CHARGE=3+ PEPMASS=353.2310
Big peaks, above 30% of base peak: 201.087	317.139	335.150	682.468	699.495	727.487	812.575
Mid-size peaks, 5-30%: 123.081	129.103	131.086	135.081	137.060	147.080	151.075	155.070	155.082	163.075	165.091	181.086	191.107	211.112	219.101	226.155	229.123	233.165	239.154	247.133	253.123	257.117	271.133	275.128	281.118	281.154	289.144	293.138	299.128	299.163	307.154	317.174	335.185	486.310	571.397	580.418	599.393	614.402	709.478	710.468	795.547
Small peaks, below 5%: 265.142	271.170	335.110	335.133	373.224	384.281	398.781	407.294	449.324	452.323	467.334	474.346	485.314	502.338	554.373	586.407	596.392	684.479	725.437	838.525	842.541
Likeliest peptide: KPKLFIIQA
Estimated probability: 0.50
Other contenders: KPKIFIIQA, 0.50
These differ only by I and L, which have the same mass.
Neutral mass: 1056.671 Da
What each peak is (best match):
* 201.087 = y2-17
* 226.155 = b2
* 449.324 = b4-18
* 467.334 = b4
* 486.310 = PKLF internal
* 502.338 = KLFI internal
* 586.407 = a5
* 596.392 = b5-18
* 599.393 = PKLFI internal
* 614.402 = b5
* 699.495 = a6
* 709.478 = b6-18
* 710.468 = b6-17
* 727.487 = b6

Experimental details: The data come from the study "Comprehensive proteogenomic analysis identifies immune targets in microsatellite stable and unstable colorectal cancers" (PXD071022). Species sampled: Homo sapiens. Recorded for this sample: material: primary tumor tissue (large intestine); clinical group: mucinous adenocarcinoma; extract: HLA class I peptides (W6/32 immunoprecipitation). Note that the peptides were measured with no protease digestion. The measurements were made on Orbitrap Ascend.